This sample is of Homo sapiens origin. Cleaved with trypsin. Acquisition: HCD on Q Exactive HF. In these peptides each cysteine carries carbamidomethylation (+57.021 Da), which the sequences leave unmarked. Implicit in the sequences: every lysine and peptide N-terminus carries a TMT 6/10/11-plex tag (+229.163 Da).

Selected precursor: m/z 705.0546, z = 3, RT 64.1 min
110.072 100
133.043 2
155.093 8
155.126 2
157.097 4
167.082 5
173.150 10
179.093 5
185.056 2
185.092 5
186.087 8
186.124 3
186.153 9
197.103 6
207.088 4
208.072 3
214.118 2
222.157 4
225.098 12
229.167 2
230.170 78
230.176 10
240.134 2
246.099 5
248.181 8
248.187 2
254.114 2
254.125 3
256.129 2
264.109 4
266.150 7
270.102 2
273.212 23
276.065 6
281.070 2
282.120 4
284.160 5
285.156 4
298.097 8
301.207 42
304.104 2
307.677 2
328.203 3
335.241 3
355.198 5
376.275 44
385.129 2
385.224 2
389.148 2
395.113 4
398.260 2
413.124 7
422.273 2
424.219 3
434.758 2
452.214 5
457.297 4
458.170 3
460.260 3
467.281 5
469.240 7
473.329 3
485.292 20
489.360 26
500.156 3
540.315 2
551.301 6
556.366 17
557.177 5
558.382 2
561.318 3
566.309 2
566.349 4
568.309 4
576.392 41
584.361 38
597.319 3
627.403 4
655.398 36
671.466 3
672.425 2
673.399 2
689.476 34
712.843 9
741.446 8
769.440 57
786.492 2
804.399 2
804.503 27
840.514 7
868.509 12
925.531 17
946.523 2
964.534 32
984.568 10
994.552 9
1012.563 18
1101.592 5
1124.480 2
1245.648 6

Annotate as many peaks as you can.
imm. H 110.072, imm. C(cam) 133.043, int VG 157.097, int PS-H2O 167.082, int PS 185.092, int AN 186.087, int NV-CO 186.124, int SH-CO 197.103, int SH-H2O 207.088, int NV 214.118, int SH 225.098, whole tag 230.170, int GSH-H2O 264.109, int PSV-H2O 266.150, int HC-CO 270.102, a1 273.212, int CD 276.065, int GSH 282.120, int PSV 284.160, int VAN 285.156, int HC 298.097, b1 301.207, int PSVA 355.198, y1 376.275, int SHC 385.129, int CDL 389.148, b2 398.260, int HCD 413.124, a3 457.297, b3-H2O 467.281, int PSVAN 469.240, b3 485.292, y2 489.360, int SHCD 500.156, y7 2+ 551.301, a4 556.366, y3-H2O 558.382, b10-H2O 2+ 566.309, b4-H2O 566.349, int PSVANV 568.309, y3 576.392, b4 584.361, a5 627.403, b5 655.398, y4-H2O 671.466, y4 689.476, b12 2+ 712.843, a6 741.446, b6 769.440, y5-H2O 786.492, y5 804.503, a7 840.514, b7 868.509, b8 925.531, y6-H2O 946.523, y6 964.534, a9 984.568, b9-H2O 994.552, b9 1012.563, y7 1101.592, y9 1245.648

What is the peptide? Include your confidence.
APSVANVGSHCDLSLK
Probability: 99%